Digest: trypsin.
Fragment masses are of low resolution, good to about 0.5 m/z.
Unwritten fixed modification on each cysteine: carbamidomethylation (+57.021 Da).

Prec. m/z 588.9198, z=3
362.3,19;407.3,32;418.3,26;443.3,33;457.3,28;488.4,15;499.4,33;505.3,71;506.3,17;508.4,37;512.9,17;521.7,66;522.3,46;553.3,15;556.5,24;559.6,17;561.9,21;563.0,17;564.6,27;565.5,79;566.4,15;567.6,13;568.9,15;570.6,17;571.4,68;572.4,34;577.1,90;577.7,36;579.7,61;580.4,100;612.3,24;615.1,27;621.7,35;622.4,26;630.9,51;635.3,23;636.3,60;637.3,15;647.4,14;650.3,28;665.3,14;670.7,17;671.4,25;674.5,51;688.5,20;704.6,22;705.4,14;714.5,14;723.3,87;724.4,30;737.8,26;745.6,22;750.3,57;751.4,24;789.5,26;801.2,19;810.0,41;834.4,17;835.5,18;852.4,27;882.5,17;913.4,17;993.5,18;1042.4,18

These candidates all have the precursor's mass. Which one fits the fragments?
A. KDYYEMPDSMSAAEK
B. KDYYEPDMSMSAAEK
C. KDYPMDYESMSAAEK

C, i.e. KDYPMDYESMSAAEK.

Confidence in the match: very strong
Ions assigned: y_4 at 418.3, y_5 at 505.3, y_6 at 636.3, y_7 at 723.3, y_7++ at 362.3, y_8 at 852.4, y_9++ at 508.4, b_3 at 407.3, b_5 at 635.3, b_6 at 750.3, b_7 at 913.4, b_7++ at 457.3, b_8 at 1042.4, b_8++ at 521.7, b_9++ at 565.5, b_10++ at 630.9, b_11++ at 674.5, b_13++ at 745.6, b_14++ at 810.0, b_8-H2O++ at 512.9, b_11-H2O++ at 665.3, y_5 13C at 506.3, y_6 13C at 637.3, y_7 13C at 724.4, b_6 13C at 751.4